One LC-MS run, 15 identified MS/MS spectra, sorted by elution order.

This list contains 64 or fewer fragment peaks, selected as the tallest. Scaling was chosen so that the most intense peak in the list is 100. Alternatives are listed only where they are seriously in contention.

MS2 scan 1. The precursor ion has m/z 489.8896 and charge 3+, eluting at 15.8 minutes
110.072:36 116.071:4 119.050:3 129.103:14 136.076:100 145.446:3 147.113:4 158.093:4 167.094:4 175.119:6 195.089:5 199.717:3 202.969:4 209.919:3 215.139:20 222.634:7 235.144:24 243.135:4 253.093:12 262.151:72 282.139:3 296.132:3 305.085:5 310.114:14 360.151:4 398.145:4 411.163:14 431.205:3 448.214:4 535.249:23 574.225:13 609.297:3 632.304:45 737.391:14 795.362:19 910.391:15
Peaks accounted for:
imm. Y	136.076
y2	262.151
y6	632.304
imm. H	110.072
a2	235.144
y5	535.249
y7	795.362
y8	910.391
internal TGHD	411.163
internal GHD	310.114
internal HD	253.093
y1	175.119
internal GH	195.089
y3-NH3	360.151
y1-NH3	158.093
internal GH-CO	167.094
y4	448.214
Likeliest peptide: VYTGHDYPSADSR - very strong, 99%
Modifications: none | Monoisotopic mass: 1466.6426 Da

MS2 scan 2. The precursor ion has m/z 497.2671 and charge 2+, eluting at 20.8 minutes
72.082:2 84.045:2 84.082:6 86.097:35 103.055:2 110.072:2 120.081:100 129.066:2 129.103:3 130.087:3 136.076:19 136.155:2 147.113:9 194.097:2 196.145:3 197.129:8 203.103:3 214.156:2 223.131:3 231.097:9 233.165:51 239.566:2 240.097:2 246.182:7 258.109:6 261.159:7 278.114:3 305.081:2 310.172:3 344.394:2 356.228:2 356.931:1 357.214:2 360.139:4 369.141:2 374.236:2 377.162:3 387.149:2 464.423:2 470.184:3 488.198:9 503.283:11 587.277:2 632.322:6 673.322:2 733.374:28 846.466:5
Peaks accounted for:
imm. F	120.081
a2	233.165
imm. L/I	86.097
y6	733.374
y4	503.283
y1	147.113
internal TEEQ	488.198
internal TE	231.097
y2	246.182
b2	261.159
internal EQ	258.109
y5	632.322
imm. K-NH3	84.082
y7	846.466
internal TEE	360.139
y1-NH3	130.087
y1-H2O	129.103
internal TE-CO	203.103
y3-H2O	356.228
imm. V	72.082
internal EEQ-H2O	369.141
y3	374.236
internal EEQ	387.149
imm. E-H2O	84.045
y3-NH3	357.214
internal EQ-H2O	240.097
Likeliest peptide: FLTEEQVK - very strong, 99%
Modifications: none | Monoisotopic mass: 992.5179 Da

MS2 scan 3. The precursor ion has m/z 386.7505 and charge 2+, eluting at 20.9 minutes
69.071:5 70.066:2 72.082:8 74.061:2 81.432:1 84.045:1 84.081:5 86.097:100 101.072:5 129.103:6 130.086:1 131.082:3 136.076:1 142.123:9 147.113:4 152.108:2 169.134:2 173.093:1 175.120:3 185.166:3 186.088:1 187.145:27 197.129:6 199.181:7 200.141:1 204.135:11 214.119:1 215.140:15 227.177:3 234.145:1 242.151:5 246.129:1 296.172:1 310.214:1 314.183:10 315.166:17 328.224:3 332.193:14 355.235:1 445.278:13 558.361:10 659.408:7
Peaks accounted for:
imm. L/I	86.097
a2	187.145
y3-NH3	315.166
b2	215.140
y3	332.193
y4	445.278
y2	204.135
y3-H2O	314.183
y5	558.361
internal LI-CO	199.181
y6	659.408
b2-H2O	197.129
y1-H2O	129.103
imm. Q	101.072
internal IQ	242.151
imm. K-NH3	84.081
y1	147.113
b3	328.224
internal LI	227.177
imm. T	74.061
imm. Q-NH3	84.045
internal QG	186.088
y1-NH3	130.086
b3-H2O	310.214
internal LIQ	355.235
Likeliest peptide: ITLIQGK - very strong, 99%
Modifications: none | Monoisotopic mass: 771.4854 Da

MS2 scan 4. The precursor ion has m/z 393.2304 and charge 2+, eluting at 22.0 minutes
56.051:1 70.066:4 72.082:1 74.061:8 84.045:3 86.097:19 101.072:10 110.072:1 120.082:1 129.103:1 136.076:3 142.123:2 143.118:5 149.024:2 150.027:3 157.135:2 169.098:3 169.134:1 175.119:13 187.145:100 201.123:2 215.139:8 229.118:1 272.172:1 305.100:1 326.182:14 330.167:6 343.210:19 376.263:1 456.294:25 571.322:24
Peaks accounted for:
a2	187.145
y4	456.294
y5	571.322
y3	343.210
imm. L/I	86.097
y3-NH3	326.182
y1	175.119
a1	74.061
b2	215.139
b3	330.167
imm. P	70.066
internal PA	169.098
internal LD-CO	201.123
internal LD	229.118
Likeliest peptide: TLDLPAR - strong, 90%
Modifications: none | Monoisotopic mass: 784.4443 Da

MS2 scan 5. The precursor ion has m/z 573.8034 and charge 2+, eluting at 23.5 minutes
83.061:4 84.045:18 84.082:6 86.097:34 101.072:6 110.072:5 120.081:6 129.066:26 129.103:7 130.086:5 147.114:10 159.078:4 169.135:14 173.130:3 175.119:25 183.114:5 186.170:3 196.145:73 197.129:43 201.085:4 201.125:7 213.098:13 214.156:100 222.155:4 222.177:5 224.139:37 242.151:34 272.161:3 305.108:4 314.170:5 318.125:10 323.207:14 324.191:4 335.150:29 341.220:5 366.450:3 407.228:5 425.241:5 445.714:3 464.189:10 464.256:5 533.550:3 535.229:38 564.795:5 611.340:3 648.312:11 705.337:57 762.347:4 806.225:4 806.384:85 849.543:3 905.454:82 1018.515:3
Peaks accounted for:
a2	214.156
y7	806.384
y8	905.454
y6	705.337
y4	535.229
b2-H2O	224.139
b2	242.151
imm. L/I	86.097
y2	335.150
y1	175.119
imm. E-H2O	84.045
b3-H2O	323.207
y5	648.312
y2-NH3	318.125
y3	464.189
internal VT	201.125
a1	101.072
b3	341.220
internal VT-H2O	183.114
p-H2O 2+	564.795
internal LAE	314.170
b4-NH3	425.241
b3-NH3	324.191
internal TG	159.078
internal AE	201.085
internal TGL	272.161
internal VT-CO	173.130
Likeliest peptide: QIVTGLAEC(cam)R - very strong, 99%
Modifications: carbamidomethylation on C9 | Monoisotopic mass: 1145.5863 Da

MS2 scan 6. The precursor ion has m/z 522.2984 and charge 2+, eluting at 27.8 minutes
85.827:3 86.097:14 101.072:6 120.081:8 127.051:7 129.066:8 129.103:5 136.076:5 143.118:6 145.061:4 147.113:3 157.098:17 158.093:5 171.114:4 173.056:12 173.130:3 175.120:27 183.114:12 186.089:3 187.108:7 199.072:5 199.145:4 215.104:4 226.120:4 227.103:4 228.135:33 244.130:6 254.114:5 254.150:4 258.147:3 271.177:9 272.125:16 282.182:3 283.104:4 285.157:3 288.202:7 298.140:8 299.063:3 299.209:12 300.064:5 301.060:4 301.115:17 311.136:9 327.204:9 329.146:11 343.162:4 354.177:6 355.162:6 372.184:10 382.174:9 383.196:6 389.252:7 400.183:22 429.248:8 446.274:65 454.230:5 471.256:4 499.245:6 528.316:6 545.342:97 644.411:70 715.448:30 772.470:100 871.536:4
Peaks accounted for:
y8	772.470
y5	545.342
y6	644.411
y4	446.274
internal VGA	228.135
y7	715.448
y1	175.120
b5	400.183
internal VG	157.098
b3	272.125
imm. L/I	86.097
b2	173.056
b4	329.146
internal VGAV	327.204
b5-H2O	382.174
b4-H2O	311.136
y2-NH3	271.177
y4-NH3	429.248
internal GA	129.066
internal DV-CO	187.108
y2	288.202
y3	389.252
y5-NH3	528.316
a3	244.130
internal GA-CO	101.072
internal AV-CO	143.118
internal VG-CO	129.103
b3-H2O	254.114
y1-NH3	158.093
y9	871.536
internal AV	171.114
a2	145.061
internal DV	215.104
internal DVGA	343.162
internal VV	199.145
internal VGT	258.147
Likeliest peptide: GDVGAVVGTIR - very strong, 99%
Modifications: none | Monoisotopic mass: 1042.5771 Da

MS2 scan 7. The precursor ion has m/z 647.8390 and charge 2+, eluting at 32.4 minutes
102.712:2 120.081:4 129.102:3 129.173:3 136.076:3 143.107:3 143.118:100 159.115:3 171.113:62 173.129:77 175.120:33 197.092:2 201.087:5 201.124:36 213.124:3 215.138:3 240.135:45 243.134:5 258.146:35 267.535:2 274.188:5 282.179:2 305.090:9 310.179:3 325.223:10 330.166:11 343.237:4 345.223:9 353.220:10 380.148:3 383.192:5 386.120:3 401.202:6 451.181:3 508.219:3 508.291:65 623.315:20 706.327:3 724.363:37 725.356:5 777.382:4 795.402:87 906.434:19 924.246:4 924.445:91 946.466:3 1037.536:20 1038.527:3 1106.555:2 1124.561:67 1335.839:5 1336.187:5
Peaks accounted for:
a2	143.118
y8	924.445
y7	795.402
internal SL-CO	173.129
y10	1124.561
y4	508.291
b2	171.113
b3-H2O	240.135
y6	724.363
internal SL	201.124
b3	258.146
y1	175.120
y9	1037.536
y5	623.315
y8-H2O	906.434
internal SLE	330.166
b4-H2O	353.220
y3	345.223
internal SLEA	401.202
internal LE	243.134
y2	274.188
internal EA	201.087
imm. Y	136.076
internal ATDY	451.181
internal LE-CO	215.138
internal TDY	380.148
y10-H2O	1106.555
Likeliest peptide: AVSLEATDYAVR - very strong, 99%
Modifications: none | Monoisotopic mass: 1293.6565 Da

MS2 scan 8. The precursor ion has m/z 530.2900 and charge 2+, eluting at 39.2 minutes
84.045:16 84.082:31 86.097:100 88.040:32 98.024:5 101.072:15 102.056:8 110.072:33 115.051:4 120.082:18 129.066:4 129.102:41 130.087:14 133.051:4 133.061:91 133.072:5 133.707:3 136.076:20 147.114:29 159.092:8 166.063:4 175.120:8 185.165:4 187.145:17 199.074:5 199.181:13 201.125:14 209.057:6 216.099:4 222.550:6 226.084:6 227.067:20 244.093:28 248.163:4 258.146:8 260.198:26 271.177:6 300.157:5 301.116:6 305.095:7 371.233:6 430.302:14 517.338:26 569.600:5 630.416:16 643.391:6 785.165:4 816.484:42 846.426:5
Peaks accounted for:
imm. L/I	86.097
y8	816.484
y1-H2O	129.102
a1	88.040
imm. K-NH3	84.082
y1	147.114
b2	244.093
y5	517.338
y2	260.198
b2-NH3	227.067
y6	630.416
imm. E-H2O	84.045
imm. Q	101.072
y4	430.302
y1-NH3	130.087
internal LS	201.125
internal LSG	258.146
imm. E	102.056
b2-H2O	226.084
y7-H2O 2+	371.233
b3	301.116
internal GEL	300.157
a2	216.099
Likeliest peptide: DQGELSGILK - very strong, 99%
Modifications: none | Monoisotopic mass: 1058.5608 Da

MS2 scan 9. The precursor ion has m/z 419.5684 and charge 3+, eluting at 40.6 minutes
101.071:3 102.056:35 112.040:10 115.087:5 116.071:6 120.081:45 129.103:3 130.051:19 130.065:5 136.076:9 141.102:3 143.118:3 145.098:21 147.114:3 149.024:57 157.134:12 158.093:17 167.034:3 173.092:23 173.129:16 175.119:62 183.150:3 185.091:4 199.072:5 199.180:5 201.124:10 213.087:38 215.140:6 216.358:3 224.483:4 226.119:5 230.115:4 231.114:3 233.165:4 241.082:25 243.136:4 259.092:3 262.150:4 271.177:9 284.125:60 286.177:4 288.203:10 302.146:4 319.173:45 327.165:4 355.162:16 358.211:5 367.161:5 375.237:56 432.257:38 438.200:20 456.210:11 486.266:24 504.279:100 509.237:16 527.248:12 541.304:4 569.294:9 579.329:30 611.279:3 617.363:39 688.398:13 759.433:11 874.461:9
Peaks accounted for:
y4	504.279
y1	175.119
internal PDA	284.125
y3	375.237
y5	617.363
imm. E	102.056
y9 2+	486.266
b2	173.092
a2	145.098
y1-NH3	158.093
internal PDAA	355.162
y6	688.398
y7	759.433
y2	288.203
y2-NH3	271.177
b6	569.294
y8	874.461
y3-NH3	358.211
b3	286.177
Likeliest peptide: TAIPDAAIESIR - very strong, 99%
Modifications: none | Monoisotopic mass: 1255.6772 Da

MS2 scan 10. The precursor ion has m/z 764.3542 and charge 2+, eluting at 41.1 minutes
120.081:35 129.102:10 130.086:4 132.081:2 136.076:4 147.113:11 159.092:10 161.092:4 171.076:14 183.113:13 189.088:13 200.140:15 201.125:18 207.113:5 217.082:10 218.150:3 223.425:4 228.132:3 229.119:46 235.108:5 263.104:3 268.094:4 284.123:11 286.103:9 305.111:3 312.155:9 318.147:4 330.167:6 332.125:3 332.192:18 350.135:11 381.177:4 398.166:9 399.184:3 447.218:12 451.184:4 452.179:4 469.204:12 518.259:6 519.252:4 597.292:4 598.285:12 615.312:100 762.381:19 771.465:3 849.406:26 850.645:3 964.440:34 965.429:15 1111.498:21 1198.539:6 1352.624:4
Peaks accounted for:
y6	615.312
b2	229.119
imm. F	120.081
y9	964.440
y8	849.406
y10	1111.498
y7	762.381
a2	201.125
y3	332.192
y2-H2O	200.140
internal TS-H2O	171.076
internal TS	189.088
y4	447.218
y6-NH3	598.285
internal PADNA	469.204
internal PAD	284.123
y1	147.113
internal SFD	350.135
y1-H2O	129.102
internal DT	217.082
internal PADN	398.166
b3-H2O	312.155
b3	330.167
y11	1198.539
y5	518.259
internal SF-CO	207.113
internal SF	235.108
internal DTSF	451.184
y1-NH3	130.086
y6-H2O	597.292
internal TS-CO	161.092
b4-H2O	399.184
internal SFD-H2O	332.125
internal FD	263.104
y2	218.150
Likeliest peptide: LDTSFDSFPADNAK - very strong, 99%
Modifications: none | Monoisotopic mass: 1526.6889 Da

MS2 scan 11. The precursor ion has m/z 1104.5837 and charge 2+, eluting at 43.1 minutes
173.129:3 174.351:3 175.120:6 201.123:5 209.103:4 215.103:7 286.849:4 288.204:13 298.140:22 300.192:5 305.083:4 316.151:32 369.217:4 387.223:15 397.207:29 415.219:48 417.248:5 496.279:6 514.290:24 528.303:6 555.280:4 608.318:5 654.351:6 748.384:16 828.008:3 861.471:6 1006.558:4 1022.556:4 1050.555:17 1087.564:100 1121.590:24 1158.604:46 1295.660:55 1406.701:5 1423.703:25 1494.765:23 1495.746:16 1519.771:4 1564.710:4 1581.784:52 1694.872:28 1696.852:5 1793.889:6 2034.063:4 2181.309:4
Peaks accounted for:
y9	1087.564
y11	1295.660
y14	1581.784
b4	415.219
y10	1158.604
b3	316.151
b4-H2O	397.207
y15	1694.872
y12	1423.703
b11	1121.590
b5	514.290
y13	1494.765
b3-H2O	298.140
b10	1050.555
y6	748.384
a4	387.223
y2	288.204
b2	215.103
y7	861.471
y1	175.120
b5-H2O	496.279
internal TVV	300.192
y12-NH3	1406.701
internal TV	201.123
y3	417.248
internal HA	209.103
b19	2034.063
internal TV-CO	173.129
Likeliest peptide: VDTVVISAQHAPEITTEELR - very strong, 99%
Modifications: none | Monoisotopic mass: 2207.1434 Da

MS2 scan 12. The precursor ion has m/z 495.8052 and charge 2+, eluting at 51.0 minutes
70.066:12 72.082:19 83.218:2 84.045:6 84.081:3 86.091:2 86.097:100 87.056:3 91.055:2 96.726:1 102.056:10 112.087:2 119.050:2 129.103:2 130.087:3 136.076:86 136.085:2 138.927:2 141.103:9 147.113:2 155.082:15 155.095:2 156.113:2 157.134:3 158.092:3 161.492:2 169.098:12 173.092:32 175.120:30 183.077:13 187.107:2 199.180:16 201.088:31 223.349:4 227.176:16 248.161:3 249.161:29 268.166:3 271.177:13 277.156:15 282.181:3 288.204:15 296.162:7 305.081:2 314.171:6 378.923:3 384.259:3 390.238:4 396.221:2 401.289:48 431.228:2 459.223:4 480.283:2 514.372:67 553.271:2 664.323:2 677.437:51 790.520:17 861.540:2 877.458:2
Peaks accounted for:
imm. L/I	86.097
imm. Y	136.076
y4	514.372
y5	677.437
y3	401.289
a2	173.092
b2	201.088
y1	175.120
internal LY-CO	249.161
y6	790.520
internal II	227.176
internal II-CO	199.180
y2	288.204
internal LY	277.156
b2-H2O	183.077
y2-NH3	271.177
a1	102.056
b3-H2O	296.162
b3	314.171
imm. E-H2O	84.045
internal LYI	390.238
b4-H2O	459.223
y3-NH3	384.259
y1-NH3	158.092
imm. R-NH3	112.087
Likeliest peptide: EALYIILR - very strong, 99%
Modifications: none | Monoisotopic mass: 989.5910 Da

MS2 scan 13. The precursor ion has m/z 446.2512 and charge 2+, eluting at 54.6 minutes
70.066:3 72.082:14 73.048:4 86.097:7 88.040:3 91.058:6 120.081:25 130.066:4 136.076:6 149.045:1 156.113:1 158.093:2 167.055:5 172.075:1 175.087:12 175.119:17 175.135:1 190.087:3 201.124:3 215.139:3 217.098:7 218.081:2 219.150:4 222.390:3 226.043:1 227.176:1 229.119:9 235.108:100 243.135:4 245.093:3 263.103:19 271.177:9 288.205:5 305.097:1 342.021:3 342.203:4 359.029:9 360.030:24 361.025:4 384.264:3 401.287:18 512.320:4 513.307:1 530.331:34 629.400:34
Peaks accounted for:
a2	235.108
y4	530.331
y5	629.400
imm. F	120.081
b2	263.103
y3	401.287
y1	175.119
imm. V	72.082
y2-NH3	271.177
internal VE	229.119
imm. L/I	86.097
y2	288.205
internal EL	243.135
y4-H2O	512.320
internal VEL	342.203
internal EL-CO	215.139
internal VE-CO	201.124
y3-NH3	384.264
b2-H2O	245.093
a1	88.040
y1-NH3	158.093
y4-NH3	513.307
internal LL	227.176
Likeliest peptide: DFVELLR - very strong, 99%
Modifications: none | Monoisotopic mass: 890.4862 Da

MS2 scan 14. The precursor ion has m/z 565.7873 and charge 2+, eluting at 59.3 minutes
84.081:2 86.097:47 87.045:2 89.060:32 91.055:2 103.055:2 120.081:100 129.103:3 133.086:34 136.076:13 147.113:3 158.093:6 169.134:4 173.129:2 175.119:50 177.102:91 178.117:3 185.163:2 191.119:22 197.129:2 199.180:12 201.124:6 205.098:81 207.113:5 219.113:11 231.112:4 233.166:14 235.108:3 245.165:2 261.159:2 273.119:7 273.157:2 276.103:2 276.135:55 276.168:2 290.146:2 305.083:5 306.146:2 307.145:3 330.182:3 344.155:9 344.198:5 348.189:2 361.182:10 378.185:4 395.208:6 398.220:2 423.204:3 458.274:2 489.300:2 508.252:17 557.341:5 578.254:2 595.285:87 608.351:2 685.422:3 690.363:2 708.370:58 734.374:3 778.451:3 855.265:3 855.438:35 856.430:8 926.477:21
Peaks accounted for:
imm. F	120.081
a2	177.102
y5	595.285
b2	205.098
y6	708.370
b3	276.135
y1	175.119
imm. L/I	86.097
y7	855.438
internal FA-CO	191.119
y8	926.477
y4	508.252
internal FI-CO	233.166
internal FA	219.113
y3	361.182
y3-NH3	344.155
y2-NH3	273.119
internal IS	201.124
a4	395.208
y1-NH3	158.093
internal SF-CO	207.113
internal SF	235.108
b4	423.204
internal FI	261.159
y5-NH3	578.254
y6-H2O	690.363
internal IS-CO	173.129
y2	290.146
internal SFA	306.146
Likeliest peptide: GFAFISFADR - very strong, 99%
Modifications: none | Monoisotopic mass: 1129.5556 Da

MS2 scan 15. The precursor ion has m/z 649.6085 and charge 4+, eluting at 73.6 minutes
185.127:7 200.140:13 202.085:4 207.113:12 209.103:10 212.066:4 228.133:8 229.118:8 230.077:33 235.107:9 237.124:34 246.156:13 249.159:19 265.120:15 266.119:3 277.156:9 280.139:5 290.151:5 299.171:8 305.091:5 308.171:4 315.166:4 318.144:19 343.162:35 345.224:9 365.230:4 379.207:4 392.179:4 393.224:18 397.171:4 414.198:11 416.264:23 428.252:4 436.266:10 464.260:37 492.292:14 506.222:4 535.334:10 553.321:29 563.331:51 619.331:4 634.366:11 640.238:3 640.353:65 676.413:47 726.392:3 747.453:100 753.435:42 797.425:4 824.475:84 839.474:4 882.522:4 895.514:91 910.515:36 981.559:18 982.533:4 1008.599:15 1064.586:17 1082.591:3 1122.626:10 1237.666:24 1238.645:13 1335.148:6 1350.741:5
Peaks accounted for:
b8	747.453
y9	895.514
y8	824.475
y6	640.353
b6	563.331
b7	676.413
y7	753.435
b5	464.260
b9	910.515
internal IDN	343.162
internal TY-CO	237.124
internal DN	230.077
y5	553.321
y12	1237.666
y4	416.264
internal YI-CO	249.159
b10	981.559
b4	393.224
b11-H2O	1064.586
internal TY	265.120
y10	1008.599
y2	246.156
internal NL-CO	200.140
internal AY-CO	207.113
internal DNLA	414.198
internal AH	209.103
a6	535.334
y11	1122.626
a5	436.266
internal YI	277.156
internal AY	235.107
y3	345.224
y9 3+	299.171
internal ID	229.118
internal NL	228.133
b2	185.127
internal AHA	280.139
y13	1350.741
a9	882.522
internal AHAV	379.207
internal YIDN	506.222
internal HAV	308.171
b8-H2O 2+	365.230
y12 2+	619.331
internal YID	392.179
b11	1082.591
Likeliest peptide: ALAHAVLAYATYIDNLAALSHAVAR - very strong, 99%
Modifications: none | Monoisotopic mass: 2594.3969 Da

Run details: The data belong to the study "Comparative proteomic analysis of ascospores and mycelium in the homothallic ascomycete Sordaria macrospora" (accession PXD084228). Sample organism: Sordaria macrospora. Digest: trypsin. The fragmentation method was HCD, and the measurements were made on Q Exactive HF.